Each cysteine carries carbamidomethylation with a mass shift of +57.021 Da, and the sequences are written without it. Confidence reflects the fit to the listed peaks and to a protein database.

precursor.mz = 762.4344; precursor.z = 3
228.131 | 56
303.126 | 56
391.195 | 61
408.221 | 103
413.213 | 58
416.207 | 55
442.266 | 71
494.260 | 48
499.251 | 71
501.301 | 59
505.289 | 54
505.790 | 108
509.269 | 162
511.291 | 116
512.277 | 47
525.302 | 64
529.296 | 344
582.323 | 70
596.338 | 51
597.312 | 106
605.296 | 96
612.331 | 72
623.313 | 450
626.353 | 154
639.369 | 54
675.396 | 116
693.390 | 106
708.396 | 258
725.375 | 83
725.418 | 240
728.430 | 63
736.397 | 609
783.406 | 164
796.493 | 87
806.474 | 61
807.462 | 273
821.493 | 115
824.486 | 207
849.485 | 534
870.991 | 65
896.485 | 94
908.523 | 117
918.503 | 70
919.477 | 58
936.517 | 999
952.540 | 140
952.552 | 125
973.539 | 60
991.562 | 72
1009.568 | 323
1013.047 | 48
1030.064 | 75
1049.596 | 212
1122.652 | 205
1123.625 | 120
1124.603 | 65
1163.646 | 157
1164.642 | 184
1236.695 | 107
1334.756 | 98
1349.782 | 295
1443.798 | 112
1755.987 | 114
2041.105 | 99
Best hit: IITNSPVVQGINISLLNTNFK (99%)
Modifications: none; Elemental formula: C103H173N27O31; Calculated monoisotopic mass: 2284.2791 Da; Share of listed intensity explained: 76%; Backbone bonds with an ion: 16 of 20; Protein's organism: Flavobacterium johnsoniae; Observed mass: 2284.281 Da; Order not fixed by the main ion series: T3-N4, N19-K21
Matched peaks:
y8	936.52
y6	736.40
y7	849.49
y5	623.31
b5	529.30
b10	1009.57
b13	1349.78
b8-17	807.46
b7-17	708.40
b7	725.42
y9	1049.60
b8	824.49
b11	1122.65
y10+i	1164.64
y4	509.27
y10	1163.65
b6	626.35
b9	952.55
b5-18	511.29
y13-18	1443.80
b12	1236.70
y3	408.22
y19-18	2041.11
y5-18	605.30
a8	796.49
y19(2+)	1030.06
b10-18	991.56
b4	442.27
y10(2+)	582.32
y8-18	918.50
y9(2+)	525.30
y3-17	391.20
b8-18	806.47
a5	501.30
int QGIN	413.21
y8-17	919.48
b5-17	512.28

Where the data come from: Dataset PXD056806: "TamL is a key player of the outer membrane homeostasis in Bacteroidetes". The sample was obtained from Flavobacterium johnsoniae. Conditions of this sample: medium: CYE medium. The sample was digested using trypsin. Analysis was carried out on timsTOF Pro.